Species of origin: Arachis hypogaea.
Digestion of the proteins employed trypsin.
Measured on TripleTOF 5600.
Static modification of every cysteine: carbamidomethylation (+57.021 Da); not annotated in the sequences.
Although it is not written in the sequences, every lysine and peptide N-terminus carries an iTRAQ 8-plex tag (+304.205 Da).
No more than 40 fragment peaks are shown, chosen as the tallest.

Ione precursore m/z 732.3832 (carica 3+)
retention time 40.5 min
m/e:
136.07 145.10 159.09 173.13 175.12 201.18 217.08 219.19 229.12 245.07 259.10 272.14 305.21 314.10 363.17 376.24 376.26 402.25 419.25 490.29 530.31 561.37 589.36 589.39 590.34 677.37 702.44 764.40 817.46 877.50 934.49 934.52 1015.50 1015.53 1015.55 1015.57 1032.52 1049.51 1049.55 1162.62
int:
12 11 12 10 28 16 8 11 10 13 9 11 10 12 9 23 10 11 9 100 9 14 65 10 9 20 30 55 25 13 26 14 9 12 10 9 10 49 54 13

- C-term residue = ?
  R (arginine).

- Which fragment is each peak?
  * 175.12 = y1 +R
* 402.25 = y3 +IN
* 530.31 = y4 +Q
* 677.37 = y5 +F
* 764.40 = y6 +S
* 877.50 = y7 +L
* 934.52 = y8 +G
* 1049.55 = y9 +N[+0.9840]
* 1162.62 = y10 +L
* 376.24 = b1 +A
* 490.29 = b2 +N
* 589.36 = b3 +V
* 702.44 = b4 +L
* 817.46 = b5 +D
* 272.14 = y2-17
* 1032.52 = y9-17
* 1015.55 = b7-18
* 561.37 = a3
* 217.08 = int. ES
* 229.12 = int. LD
* 245.07 = int. DE
* 305.21 = intact tag

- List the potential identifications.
  ANVLDESLN[+0.9840]GLSFQINR
Confidence: 98%
Other possibilities: none close

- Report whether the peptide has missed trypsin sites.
  Missed sites: 0.